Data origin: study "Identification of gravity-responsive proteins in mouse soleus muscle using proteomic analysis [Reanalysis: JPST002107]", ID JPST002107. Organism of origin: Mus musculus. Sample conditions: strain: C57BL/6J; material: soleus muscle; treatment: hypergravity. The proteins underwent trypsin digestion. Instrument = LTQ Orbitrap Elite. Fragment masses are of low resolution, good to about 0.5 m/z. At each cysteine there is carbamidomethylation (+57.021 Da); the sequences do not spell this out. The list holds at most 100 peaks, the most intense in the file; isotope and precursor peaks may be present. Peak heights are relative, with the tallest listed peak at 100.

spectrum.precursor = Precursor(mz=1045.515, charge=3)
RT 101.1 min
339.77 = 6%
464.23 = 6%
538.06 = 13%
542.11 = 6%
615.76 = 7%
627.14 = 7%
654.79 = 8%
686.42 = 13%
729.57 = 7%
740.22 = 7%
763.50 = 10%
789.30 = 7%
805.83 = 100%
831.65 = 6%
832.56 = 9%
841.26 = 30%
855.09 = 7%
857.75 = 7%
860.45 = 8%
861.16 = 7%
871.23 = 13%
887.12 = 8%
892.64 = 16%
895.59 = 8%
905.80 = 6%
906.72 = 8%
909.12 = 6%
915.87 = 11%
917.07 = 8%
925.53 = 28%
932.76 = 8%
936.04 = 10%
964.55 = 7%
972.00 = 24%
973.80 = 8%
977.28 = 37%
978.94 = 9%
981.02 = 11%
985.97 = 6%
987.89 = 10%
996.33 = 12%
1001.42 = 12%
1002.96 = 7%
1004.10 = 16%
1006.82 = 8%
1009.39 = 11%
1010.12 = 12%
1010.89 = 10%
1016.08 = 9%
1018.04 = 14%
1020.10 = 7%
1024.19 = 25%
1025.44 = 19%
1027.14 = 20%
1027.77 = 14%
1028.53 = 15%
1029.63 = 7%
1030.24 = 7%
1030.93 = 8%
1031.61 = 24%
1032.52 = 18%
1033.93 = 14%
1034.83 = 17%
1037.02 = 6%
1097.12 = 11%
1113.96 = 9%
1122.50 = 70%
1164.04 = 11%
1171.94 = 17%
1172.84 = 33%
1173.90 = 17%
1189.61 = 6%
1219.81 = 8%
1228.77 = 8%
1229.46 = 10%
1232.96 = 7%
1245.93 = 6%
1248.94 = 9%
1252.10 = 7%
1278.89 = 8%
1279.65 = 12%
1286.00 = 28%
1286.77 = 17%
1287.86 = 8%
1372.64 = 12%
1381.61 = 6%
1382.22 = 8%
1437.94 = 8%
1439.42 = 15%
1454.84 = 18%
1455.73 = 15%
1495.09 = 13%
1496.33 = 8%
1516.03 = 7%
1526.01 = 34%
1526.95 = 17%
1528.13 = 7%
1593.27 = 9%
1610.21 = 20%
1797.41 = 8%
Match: YGK[Carbamyl]DATNVGDEGGFAPNILENNEALELLK
Probability: 0.50
Other candidates: [Carbamyl]-YGKDATNVGDEGGFAPNILENNEALELLK (0.30)
Neutral mass: 3133.523 Da
Peak identities, taking the likeliest candidate:
805.83 y14(2+)
1122.50 y21(2+)
1526.01 b15
1172.84 y10
841.26 y15(2+)
1286.00 y11
925.53 b18(2+)
972.00 y18(2+)
1610.21 y14
1454.84 b14
1171.94 y22(2+)
1526.95 b15 iso1
1173.90 y10 iso1
892.64 b8
1455.73 b14 iso1
1495.09 b28(2+) or y13-H2O
1372.64 y26(2+)
763.50 b15(2+)
1219.81 y23-H2O(2+)
1228.77 y23(2+)
615.76 y5
905.80 y16-H2O(2+)